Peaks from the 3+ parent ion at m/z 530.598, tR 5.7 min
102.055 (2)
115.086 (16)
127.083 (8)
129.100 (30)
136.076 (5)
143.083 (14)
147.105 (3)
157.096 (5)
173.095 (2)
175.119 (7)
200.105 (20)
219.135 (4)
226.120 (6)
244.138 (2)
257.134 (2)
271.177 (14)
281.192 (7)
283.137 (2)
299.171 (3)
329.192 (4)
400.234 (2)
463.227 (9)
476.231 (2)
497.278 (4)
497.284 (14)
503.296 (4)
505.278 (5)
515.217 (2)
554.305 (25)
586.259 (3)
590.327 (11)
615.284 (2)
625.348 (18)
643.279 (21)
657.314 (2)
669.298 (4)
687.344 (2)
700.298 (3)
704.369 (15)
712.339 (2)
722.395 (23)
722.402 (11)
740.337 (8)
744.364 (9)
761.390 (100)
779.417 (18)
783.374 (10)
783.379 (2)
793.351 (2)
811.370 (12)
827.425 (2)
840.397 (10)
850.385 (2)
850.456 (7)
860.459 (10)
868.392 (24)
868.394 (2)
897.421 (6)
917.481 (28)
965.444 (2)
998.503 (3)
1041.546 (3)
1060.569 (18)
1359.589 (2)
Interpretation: GDRGEAGPAGPAGPAGPR
Confidence: 99%
Modifications: none
Elemental formula: C65H104N24O23
Backbone bonds with an ion: 12 of 17
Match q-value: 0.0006
Measured neutral mass: 1588.772 Da
Order taken from the database: G1-E5, G16-P17
Interpreted peaks:
102.055 (2) (E immonium)
115.086 (16) (unassigned)
127.083 (8) (unassigned)
129.100 (30) (unassigned)
136.076 (5) (unassigned)
143.083 (14) (unassigned)
147.105 (3) (unassigned)
157.096 (5) (unassigned)
173.095 (2) (unassigned)
175.119 (7) (y1)
200.105 (20) (unassigned)
219.135 (4) (unassigned)
226.120 (6) (internal AGP)
244.138 (2) (unassigned)
257.134 (2) (unassigned)
271.177 (14) (unassigned)
281.192 (7) (unassigned)
283.137 (2) (unassigned)
299.171 (3) (unassigned)
329.192 (4) (y3)
400.234 (2) (y4)
463.227 (9) (unassigned)
476.231 (2) (unassigned)
497.278 (4) (unassigned)
497.284 (14) (y5)
503.296 (4) (unassigned)
505.278 (5) (unassigned)
515.217 (2) (b5)
554.305 (25) (y6)
586.259 (3) (b6)
590.327 (11) (unassigned)
615.284 (2) (a7)
625.348 (18) (y7)
643.279 (21) (b7)
657.314 (2) (unassigned)
669.298 (4) (unassigned)
687.344 (2) (unassigned)
700.298 (3) (unassigned)
704.369 (15) (unassigned)
712.339 (2) (a8)
722.395 (23) (y8)
722.402 (11) (unassigned)
740.337 (8) (b8)
744.364 (9) (unassigned)
761.390 (100) (unassigned)
779.417 (18) (y9)
783.374 (10) (a9)
783.379 (2) (unassigned)
793.351 (2) (unassigned)
811.370 (12) (b9)
827.425 (2) (unassigned)
840.397 (10) (a10)
850.385 (2) (b10-H2O)
850.456 (7) (y10)
860.459 (10) (unassigned)
868.392 (24) (b10)
868.394 (2) (unassigned)
897.421 (6) (unassigned)
917.481 (28) (unassigned)
965.444 (2) (b11)
998.503 (3) (unassigned)
1041.546 (3) (unassigned)
1060.569 (18) (unassigned)
1359.589 (2) (unassigned)

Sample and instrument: Digest: trypsin.